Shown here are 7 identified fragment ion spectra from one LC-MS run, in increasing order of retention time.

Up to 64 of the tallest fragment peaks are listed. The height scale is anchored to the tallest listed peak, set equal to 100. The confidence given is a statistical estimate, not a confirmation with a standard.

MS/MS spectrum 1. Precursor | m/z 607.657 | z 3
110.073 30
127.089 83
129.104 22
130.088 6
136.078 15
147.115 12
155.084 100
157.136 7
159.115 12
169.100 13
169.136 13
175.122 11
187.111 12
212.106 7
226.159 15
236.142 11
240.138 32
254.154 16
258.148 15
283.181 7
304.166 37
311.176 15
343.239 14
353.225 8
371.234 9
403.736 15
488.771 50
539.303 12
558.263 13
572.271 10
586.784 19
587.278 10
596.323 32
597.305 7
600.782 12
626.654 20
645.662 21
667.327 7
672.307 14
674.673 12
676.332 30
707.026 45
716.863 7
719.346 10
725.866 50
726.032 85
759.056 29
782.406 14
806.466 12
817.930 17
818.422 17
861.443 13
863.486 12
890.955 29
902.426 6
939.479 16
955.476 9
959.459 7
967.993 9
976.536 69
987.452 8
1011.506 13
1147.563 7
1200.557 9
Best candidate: VSAIVGTHTHVQTADER (0.99)
PTMs: none
Chemical formula: C76H125N25O27
Share of listed intensity explained: 27%
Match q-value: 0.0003
Protein match: 2'3' and 3'5' cyclic nucleotide monophosphates phosphodiesterase involved in biofilm formation (pdeB, A0A1D2KHD5)
Organism: Brochothrix thermosphacta
Explained peaks:
110.073 30 immonium H
127.089 83 ?
129.104 22 ?
130.088 6 ?
136.078 15 ?
147.115 12 ?
155.084 100 ?
157.136 7 ?
159.115 12 a(2)
169.100 13 b(2)-H2O
169.136 13 ?
175.122 11 y(1)
187.111 12 b(2)
212.106 7 ?
226.159 15 ?
236.142 11 ?
240.138 32 b(3)-H2O
254.154 16 ?
258.148 15 b(3)
283.181 7 ?
304.166 37 y(2)
311.176 15 ?
343.239 14 a(4)
353.225 8 b(4)-H2O
371.234 9 b(4)
403.736 15 ?
488.771 50 ?
539.303 12 ?
558.263 13 ?
572.271 10 ?
586.784 19 ?
587.278 10 ?
596.323 32 ?
597.305 7 ?
600.782 12 ?
626.654 20 ?
645.662 21 ?
667.327 7 y(12)-H2O++
672.307 14 ?
674.673 12 ?
676.332 30 y(12)++
707.026 45 ?
716.863 7 y(13)-H2O++
719.346 10 y(6)
725.866 50 y(13)++
726.032 85 ?
759.056 29 ?
782.406 14 y(14)++
806.466 12 ?
817.930 17 y(15)++
818.422 17 ?
861.443 13 y(16)++
863.486 12 ?
890.955 29 ?
902.426 6 ?
939.479 16 ?
955.476 9 y(8)
959.459 7 ?
967.993 9 ?
976.536 69 ?
987.452 8 ?
1011.506 13 ?
1147.563 7 ?
1200.557 9 ?

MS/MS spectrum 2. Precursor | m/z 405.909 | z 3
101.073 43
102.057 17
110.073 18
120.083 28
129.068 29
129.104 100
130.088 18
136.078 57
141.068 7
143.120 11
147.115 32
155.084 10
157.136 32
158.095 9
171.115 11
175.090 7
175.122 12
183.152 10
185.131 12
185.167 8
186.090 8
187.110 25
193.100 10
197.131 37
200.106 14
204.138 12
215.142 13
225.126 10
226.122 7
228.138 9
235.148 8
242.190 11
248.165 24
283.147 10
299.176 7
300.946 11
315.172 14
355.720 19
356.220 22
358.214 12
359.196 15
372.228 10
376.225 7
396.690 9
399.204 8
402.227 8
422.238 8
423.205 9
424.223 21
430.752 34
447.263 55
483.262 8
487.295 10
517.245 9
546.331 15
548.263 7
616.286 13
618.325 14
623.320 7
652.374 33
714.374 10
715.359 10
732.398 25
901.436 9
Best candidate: ELIKGEVAQTK (0.99)
PTMs: none
Chemical formula: C53H94N14O18
Share of listed intensity explained: 46%
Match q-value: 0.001
Protein match: Cellobiose phosphorylase (CNY62_02920, A0A291KDV8)
Organism: Brochothrix thermosphacta
Explained peaks:
101.073 43 immonium Q
102.057 17 a(1)
110.073 18 ?
120.083 28 ?
129.068 29 ?
129.104 100 y(1)-H2O
130.088 18 y(1)-NH3
136.078 57 ?
141.068 7 ?
143.120 11 ?
147.115 32 y(1)
155.084 10 ?
157.136 32 ?
158.095 9 ?
171.115 11 ?
175.090 7 ?
175.122 12 ?
183.152 10 ?
185.131 12 ?
185.167 8 ?
186.090 8 ?
187.110 25 ?
193.100 10 ?
197.131 37 ?
200.106 14 ?
204.138 12 ?
215.142 13 a(2)
225.126 10 b(2)-H2O
226.122 7 ?
228.138 9 ?
235.148 8 ?
242.190 11 ?
248.165 24 y(2)
283.147 10 ?
299.176 7 VAQ internal
300.946 11 ?
315.172 14 KGE internal
355.720 19 ?
356.220 22 b(3)
358.214 12 y(3)-H2O
359.196 15 y(3)-NH3
372.228 10 ?
376.225 7 y(3)
396.690 9 ?
399.204 8 ?
402.227 8 ?
422.238 8 y(8)-NH3++
423.205 9 ?
424.223 21 ?
430.752 34 y(8)++
447.263 55 y(4)
483.262 8 ?
487.295 10 y(9)++
517.245 9 ?
546.331 15 y(5)
548.263 7 ?
616.286 13 ?
618.325 14 ?
623.320 7 ?
652.374 33 b(6)-H2O
714.374 10 ?
715.359 10 ?
732.398 25 y(7)
901.436 9 ?

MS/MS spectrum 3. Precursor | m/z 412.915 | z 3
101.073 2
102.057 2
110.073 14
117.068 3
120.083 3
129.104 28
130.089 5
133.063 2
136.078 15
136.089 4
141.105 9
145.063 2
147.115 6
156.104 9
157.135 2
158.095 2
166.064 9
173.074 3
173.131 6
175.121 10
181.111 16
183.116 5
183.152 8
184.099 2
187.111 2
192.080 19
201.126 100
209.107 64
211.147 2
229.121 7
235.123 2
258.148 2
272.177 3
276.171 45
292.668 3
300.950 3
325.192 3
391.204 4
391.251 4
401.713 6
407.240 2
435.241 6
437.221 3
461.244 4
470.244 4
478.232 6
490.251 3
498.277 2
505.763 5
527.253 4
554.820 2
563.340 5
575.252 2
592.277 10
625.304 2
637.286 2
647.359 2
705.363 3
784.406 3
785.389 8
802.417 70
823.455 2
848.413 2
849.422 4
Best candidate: KITAPYKYPR (0.90)
PTMs: none
Chemical formula: C59H93N15O14
Share of listed intensity explained: 8%
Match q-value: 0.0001
Explained peaks:
101.073 2 ?
102.057 2 ?
110.073 14 ?
117.068 3 ?
120.083 3 ?
129.104 28 ?
130.089 5 ?
133.063 2 ?
136.078 15 immonium Y
136.089 4 ?
141.105 9 ?
145.063 2 ?
147.115 6 ?
156.104 9 ?
157.135 2 ?
158.095 2 y(1)-NH3
166.064 9 ?
173.074 3 ?
173.131 6 ?
175.121 10 y(1)
181.111 16 ?
183.116 5 ?
183.152 8 ?
184.099 2 ?
187.111 2 ?
192.080 19 ?
201.126 100 ?
209.107 64 ?
211.147 2 ?
229.121 7 ?
235.123 2 ?
258.148 2 ?
272.177 3 y(2)
276.171 45 ?
292.668 3 ?
300.950 3 ?
325.192 3 ?
391.204 4 ?
391.251 4 ?
401.713 6 ?
407.240 2 precursor-NH3+++
435.241 6 y(3)
437.221 3 ?
461.244 4 ?
470.244 4 ?
478.232 6 ?
490.251 3 ?
498.277 2 y(8)++
505.763 5 ?
527.253 4 ?
554.820 2 y(9)++
563.340 5 y(4)
575.252 2 ?
592.277 10 ?
625.304 2 ?
637.286 2 ?
647.359 2 ?
705.363 3 ?
784.406 3 ?
785.389 8 ?
802.417 70 ?
823.455 2 y(6)
848.413 2 ?
849.422 4 ?
Likely co-fragmented peptide: DIAHPINSDTR/3 at m/z 413.55, with 229.121: b(2) | 276.171: y(2) | 437.221: b(4) | 478.232: y(4) | 592.277: y(5) | 647.359: b(6) | 705.363: y(6) | 802.417: y(7)

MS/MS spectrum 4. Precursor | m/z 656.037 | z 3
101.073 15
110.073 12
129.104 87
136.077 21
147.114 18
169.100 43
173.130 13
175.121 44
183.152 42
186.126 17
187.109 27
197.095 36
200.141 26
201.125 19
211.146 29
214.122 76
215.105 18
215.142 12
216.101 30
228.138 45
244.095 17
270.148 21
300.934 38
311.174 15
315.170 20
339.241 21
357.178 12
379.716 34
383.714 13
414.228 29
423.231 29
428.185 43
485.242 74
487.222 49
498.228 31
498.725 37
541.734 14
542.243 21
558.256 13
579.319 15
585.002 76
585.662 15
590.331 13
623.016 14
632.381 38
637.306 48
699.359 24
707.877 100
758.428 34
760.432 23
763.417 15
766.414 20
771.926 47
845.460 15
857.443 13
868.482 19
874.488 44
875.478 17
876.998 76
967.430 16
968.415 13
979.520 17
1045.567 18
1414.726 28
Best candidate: VNPIKPSNELNQTEVKR (0.99)
PTMs: none
Chemical formula: C84H144N26O28
Share of listed intensity explained: 45%
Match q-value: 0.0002
Protein match: Formamidopyrimidine-DNA glycosylase (mutM, A0A1D2JZZ8)
Organism: Brochothrix thermosphacta
Explained peaks:
101.073 15 immonium Q
110.073 12 ?
129.104 87 ?
136.077 21 ?
147.114 18 ?
169.100 43 ?
173.130 13 ?
175.121 44 y(1)
183.152 42 ?
186.126 17 a(2)
187.109 27 ?
197.095 36 b(2)-NH3
200.141 26 ?
201.125 19 ?
211.146 29 ?
214.122 76 b(2)
215.105 18 ?
215.142 12 ?
216.101 30 ?
228.138 45 ?
244.095 17 ?
270.148 21 ?
300.934 38 ?
311.174 15 b(3)
315.170 20 ?
339.241 21 PIK internal
357.178 12 ?
379.716 34 ?
383.714 13 ?
414.228 29 ?
423.231 29 ?
428.185 43 PSNE internal
485.242 74 ELNQ internal
487.222 49 ?
498.228 31 ?
498.725 37 ?
541.734 14 ?
542.243 21 ?
558.256 13 ?
579.319 15 ?
585.002 76 y(15)+++
585.662 15 ?
590.331 13 ?
623.016 14 y(16)+++
632.381 38 y(5)
637.306 48 ?
699.359 24 y(12)-NH3++
707.877 100 y(12)++
758.428 34 ?
760.432 23 y(6)
763.417 15 y(13)-NH3++
766.414 20 ?
771.926 47 y(13)++
845.460 15 ?
857.443 13 ?
868.482 19 y(15)-NH3++
874.488 44 y(7)
875.478 17 ?
876.998 76 y(15)++
967.430 16 ?
968.415 13 ?
979.520 17 b(9)
1045.567 18 ?
1414.726 28 y(12)

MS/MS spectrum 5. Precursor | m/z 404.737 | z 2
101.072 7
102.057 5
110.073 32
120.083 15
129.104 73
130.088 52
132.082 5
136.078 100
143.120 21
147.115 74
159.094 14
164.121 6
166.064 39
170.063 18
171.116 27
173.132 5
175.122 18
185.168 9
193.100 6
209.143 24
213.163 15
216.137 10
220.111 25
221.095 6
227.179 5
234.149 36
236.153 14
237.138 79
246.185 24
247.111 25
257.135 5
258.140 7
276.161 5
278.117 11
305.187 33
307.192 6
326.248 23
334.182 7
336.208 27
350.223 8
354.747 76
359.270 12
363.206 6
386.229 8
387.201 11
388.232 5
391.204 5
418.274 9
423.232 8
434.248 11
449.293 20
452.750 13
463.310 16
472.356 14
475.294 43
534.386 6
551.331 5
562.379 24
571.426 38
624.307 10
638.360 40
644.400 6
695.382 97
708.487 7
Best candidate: LGYGLASK (0.99)
PTMs: none
Chemical formula: C37H61N9O11
Share of listed intensity explained: 46%
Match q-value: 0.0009
Explained peaks:
101.072 7 ?
102.057 5 ?
110.073 32 ?
120.083 15 ?
129.104 73 y(1)-H2O
130.088 52 y(1)-NH3
132.082 5 ?
136.078 100 immonium Y
143.120 21 a(2)
147.115 74 y(1)
159.094 14 ?
164.121 6 ?
166.064 39 ?
170.063 18 ?
171.116 27 b(2)
173.132 5 ?
175.122 18 ?
185.168 9 ?
193.100 6 ?
209.143 24 ?
213.163 15 ?
216.137 10 y(2)-H2O
220.111 25 ?
221.095 6 ?
227.179 5 ?
234.149 36 y(2)
236.153 14 ?
237.138 79 ?
246.185 24 ?
247.111 25 ?
257.135 5 ?
258.140 7 ?
276.161 5 ?
278.117 11 GYG internal
305.187 33 y(3)
307.192 6 ?
326.248 23 ?
334.182 7 b(3)
336.208 27 ?
350.223 8 ?
354.747 76 ?
359.270 12 ?
363.206 6 a(4)
386.229 8 ?
387.201 11 ?
388.232 5 ?
391.204 5 b(4)
418.274 9 y(4)
423.232 8 ?
434.248 11 ?
449.293 20 ?
452.750 13 ?
463.310 16 ?
472.356 14 ?
475.294 43 y(5)
534.386 6 ?
551.331 5 ?
562.379 24 ?
571.426 38 ?
624.307 10 ?
638.360 40 y(6)
644.400 6 ?
695.382 97 y(7)
708.487 7 ?
Likely co-fragmented peptide: VHVILVK/2 at m/z 404.28, with 237.138: b(2) | 246.185: y(2) | 336.208: b(3) | 359.270: y(3) | 449.293: b(4) | 472.356: y(4) | 562.379: b(5) | 571.426: y(5) | 708.487: y(6)

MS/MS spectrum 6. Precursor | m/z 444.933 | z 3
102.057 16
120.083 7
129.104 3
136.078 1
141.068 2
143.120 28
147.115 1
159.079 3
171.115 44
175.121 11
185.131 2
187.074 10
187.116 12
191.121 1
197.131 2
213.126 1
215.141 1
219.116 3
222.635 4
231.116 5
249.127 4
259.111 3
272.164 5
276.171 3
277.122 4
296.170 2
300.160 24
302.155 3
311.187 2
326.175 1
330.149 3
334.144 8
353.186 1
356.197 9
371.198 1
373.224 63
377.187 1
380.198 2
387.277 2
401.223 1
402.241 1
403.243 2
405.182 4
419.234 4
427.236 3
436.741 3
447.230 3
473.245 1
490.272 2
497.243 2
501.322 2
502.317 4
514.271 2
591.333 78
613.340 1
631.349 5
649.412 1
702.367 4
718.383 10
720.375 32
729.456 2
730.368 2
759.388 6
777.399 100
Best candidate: KAAENVANFLKK (0.90)
PTMs: none
Chemical formula: C60H101N17O17
Share of listed intensity explained: 7%
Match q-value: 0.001
Protein match: Single-stranded DNA-binding protein (ssbA, A0A1D2M051)
Organism: Brochothrix thermosphacta
Explained peaks:
102.057 16 immonium E
120.083 7 immonium F
129.104 3 y(1)-H2O
136.078 1 ?
141.068 2 ?
143.120 28 ?
147.115 1 y(1)
159.079 3 ?
171.115 44 ?
175.121 11 ?
185.131 2 ?
187.074 10 ?
187.116 12 ?
191.121 1 ?
197.131 2 ?
213.126 1 ?
215.141 1 ?
219.116 3 ?
222.635 4 ?
231.116 5 ?
249.127 4 b(5)-NH3++
259.111 3 ?
272.164 5 ?
276.171 3 ?
277.122 4 ?
296.170 2 ?
300.160 24 ?
302.155 3 ?
311.187 2 ?
326.175 1 ?
330.149 3 ?
334.144 8 ?
353.186 1 ?
356.197 9 ?
371.198 1 ?
373.224 63 ?
377.187 1 ?
380.198 2 ?
387.277 2 ?
401.223 1 ?
402.241 1 ?
403.243 2 ?
405.182 4 ?
419.234 4 ?
427.236 3 ?
436.741 3 ?
447.230 3 ?
473.245 1 b(9)++
490.272 2 ?
497.243 2 b(5)-NH3
501.322 2 ?
502.317 4 ?
514.271 2 b(5)
591.333 78 ?
613.340 1 b(6)
631.349 5 ?
649.412 1 y(5)
702.367 4 ?
718.383 10 ?
720.375 32 ?
729.456 2 ?
730.368 2 ?
759.388 6 ?
777.399 100 ?

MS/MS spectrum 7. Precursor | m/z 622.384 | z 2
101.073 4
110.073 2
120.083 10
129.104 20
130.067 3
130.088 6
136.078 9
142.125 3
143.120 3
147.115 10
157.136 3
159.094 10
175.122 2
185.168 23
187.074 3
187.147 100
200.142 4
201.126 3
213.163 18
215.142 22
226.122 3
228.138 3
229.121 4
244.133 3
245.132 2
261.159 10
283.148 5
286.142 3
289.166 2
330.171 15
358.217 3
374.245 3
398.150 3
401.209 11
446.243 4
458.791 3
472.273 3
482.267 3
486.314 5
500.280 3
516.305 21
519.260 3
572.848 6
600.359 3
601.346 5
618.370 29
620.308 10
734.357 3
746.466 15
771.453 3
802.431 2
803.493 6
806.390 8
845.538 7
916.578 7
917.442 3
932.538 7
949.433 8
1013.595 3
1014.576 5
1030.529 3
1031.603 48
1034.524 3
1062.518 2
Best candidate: VIVEGINMIKK (0.99)
PTMs: none
Chemical formula: C56H102N14O15S
Share of listed intensity explained: 34%
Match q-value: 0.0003
Protein match: Large ribosomal subunit protein uL24 (rplX, A0A1D2JVC5)
Organism: Brochothrix thermosphacta
Explained peaks:
101.073 4 ?
110.073 2 ?
120.083 10 ?
129.104 20 y(1)-H2O
130.067 3 ?
130.088 6 y(1)-NH3
136.078 9 ?
142.125 3 ?
143.120 3 ?
147.115 10 y(1)
157.136 3 ?
159.094 10 ?
175.122 2 ?
185.168 23 a(2)
187.074 3 ?
187.147 100 ?
200.142 4 ?
201.126 3 ?
213.163 18 b(2)
215.142 22 ?
226.122 3 ?
228.138 3 ?
229.121 4 ?
244.133 3 ?
245.132 2 ?
261.159 10 ?
283.148 5 ?
286.142 3 VEG internal
289.166 2 ?
330.171 15 ?
358.217 3 ?
374.245 3 ?
398.150 3 ?
401.209 11 ?
446.243 4 ?
458.791 3 ?
472.273 3 ?
482.267 3 ?
486.314 5 ?
500.280 3 ?
516.305 21 y(9)++
519.260 3 ?
572.848 6 y(10)++
600.359 3 ?
601.346 5 ?
618.370 29 ?
620.308 10 ?
734.357 3 ?
746.466 15 y(6)
771.453 3 ?
802.431 2 ?
803.493 6 y(7)
806.390 8 ?
845.538 7 ?
916.578 7 ?
917.442 3 ?
932.538 7 y(8)
949.433 8 ?
1013.595 3 y(9)-H2O
1014.576 5 y(9)-NH3
1030.529 3 ?
1031.603 48 y(9)
1034.524 3 ?
1062.518 2 ?
Likely co-fragmented peptide: TIDAVKPFLNK/2 at m/z 623.37, with 215.142: b(2) | 261.159: y(2) | 330.171: b(3) | 374.245: y(3) | 401.209: b(4) | 500.280: b(5) | 618.370: y(5) | 845.538: y(7) | 916.578: y(8)

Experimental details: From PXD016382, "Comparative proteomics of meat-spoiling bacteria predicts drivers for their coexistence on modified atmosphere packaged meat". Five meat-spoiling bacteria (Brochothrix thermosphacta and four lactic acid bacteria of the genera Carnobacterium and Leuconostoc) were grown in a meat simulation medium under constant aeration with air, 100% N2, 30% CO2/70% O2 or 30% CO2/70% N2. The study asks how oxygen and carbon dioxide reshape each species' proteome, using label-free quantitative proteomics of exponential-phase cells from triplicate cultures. Experimental condition: material: bacterial cells; medium: meat simulation medium; time: exponential growth phase. The digesting enzyme was trypsin. Tandem mass spectra were obtained on Q Exactive HF-X by means of HCD fragmentation.